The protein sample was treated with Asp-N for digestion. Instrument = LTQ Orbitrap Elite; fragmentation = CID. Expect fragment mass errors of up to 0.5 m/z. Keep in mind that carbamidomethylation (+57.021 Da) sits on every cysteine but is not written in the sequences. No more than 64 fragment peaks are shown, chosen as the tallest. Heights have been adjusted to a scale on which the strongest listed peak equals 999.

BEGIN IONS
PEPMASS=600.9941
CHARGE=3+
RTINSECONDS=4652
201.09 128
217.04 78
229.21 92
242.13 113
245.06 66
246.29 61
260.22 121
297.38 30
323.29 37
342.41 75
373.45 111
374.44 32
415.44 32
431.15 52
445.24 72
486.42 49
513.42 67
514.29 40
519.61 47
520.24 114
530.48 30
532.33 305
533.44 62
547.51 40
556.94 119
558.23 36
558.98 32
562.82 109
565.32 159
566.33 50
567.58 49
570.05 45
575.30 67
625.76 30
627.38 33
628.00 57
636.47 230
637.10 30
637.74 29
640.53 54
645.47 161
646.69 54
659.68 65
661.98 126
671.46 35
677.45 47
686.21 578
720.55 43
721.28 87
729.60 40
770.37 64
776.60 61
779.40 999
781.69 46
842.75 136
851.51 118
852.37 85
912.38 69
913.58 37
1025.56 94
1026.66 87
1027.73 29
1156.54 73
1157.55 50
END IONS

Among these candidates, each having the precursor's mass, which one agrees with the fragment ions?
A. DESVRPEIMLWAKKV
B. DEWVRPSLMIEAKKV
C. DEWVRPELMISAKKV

Answer: C

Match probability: 99%
Peak identities: 217.04 is a2, 229.21 is y2-17, 245.06 is b2, 431.15 is b3, 532.33 is y5, 533.44 is y5 M+1, 558.23 is y10^2, 562.82 is y14^3, 636.47 is y11^2, 645.47 is y6, 686.21 is y12^2 or b5, 776.60 is y7, 779.40 is y13^2, 842.75 is b14^2, 912.38 is b7, 913.58 is b7 M+1, 1025.56 is b8, 1156.54 is b9, 1157.55 is b9 M+1